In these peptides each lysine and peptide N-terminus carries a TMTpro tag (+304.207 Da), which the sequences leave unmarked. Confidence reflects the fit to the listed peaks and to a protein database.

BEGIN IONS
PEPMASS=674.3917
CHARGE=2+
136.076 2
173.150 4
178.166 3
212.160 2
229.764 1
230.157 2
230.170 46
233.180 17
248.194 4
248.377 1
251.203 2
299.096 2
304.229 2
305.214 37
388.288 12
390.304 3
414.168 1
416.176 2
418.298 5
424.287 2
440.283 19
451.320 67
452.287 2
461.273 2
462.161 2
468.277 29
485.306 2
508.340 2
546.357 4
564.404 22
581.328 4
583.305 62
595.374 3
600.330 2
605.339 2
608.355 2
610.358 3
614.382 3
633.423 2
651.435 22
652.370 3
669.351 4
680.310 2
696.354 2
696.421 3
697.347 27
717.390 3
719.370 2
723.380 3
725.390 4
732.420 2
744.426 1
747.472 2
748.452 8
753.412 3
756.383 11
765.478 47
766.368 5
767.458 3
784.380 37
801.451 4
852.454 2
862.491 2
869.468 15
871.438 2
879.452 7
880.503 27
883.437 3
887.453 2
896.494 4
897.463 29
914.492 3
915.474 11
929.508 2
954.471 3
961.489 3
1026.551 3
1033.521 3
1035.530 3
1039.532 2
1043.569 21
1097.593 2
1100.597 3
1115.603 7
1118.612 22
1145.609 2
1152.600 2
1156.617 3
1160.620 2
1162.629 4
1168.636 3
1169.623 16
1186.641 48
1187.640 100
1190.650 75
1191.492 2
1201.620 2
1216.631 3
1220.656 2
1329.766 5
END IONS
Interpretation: FEATSGK
Confidence: 0.90
Alternatives: nothing close
Calculated monoisotopic mass: 1346.7691 Da; Precursor error: -0.2 ppm; Share of listed intensity explained: 18%; Protein's organism: Mus musculus; Order not fixed by the main ion series: none
Peaks accounted for: {"intact tag": 305.214, "a1": 424.287, "y1": 451.320, "b1": 452.287, "y2": 508.340, "b2": 581.328, "y3": 595.374, "b3": 652.370, "y4": 696.421, "b4": 753.412, "y5": 767.458, "a6": 869.468, "b6-H2O": 879.452, "y6": 896.494, "b6": 897.463}

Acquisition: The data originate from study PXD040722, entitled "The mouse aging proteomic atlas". Taxon: Mus musculus. Conditions of this sample: strain: C57BL/6J; genotype: wild type; mixed in run: ages 6, 15, 24 and 30 months. Digest: trypsin. The mass spectrometer used for acquisition was Orbitrap Fusion Lumos.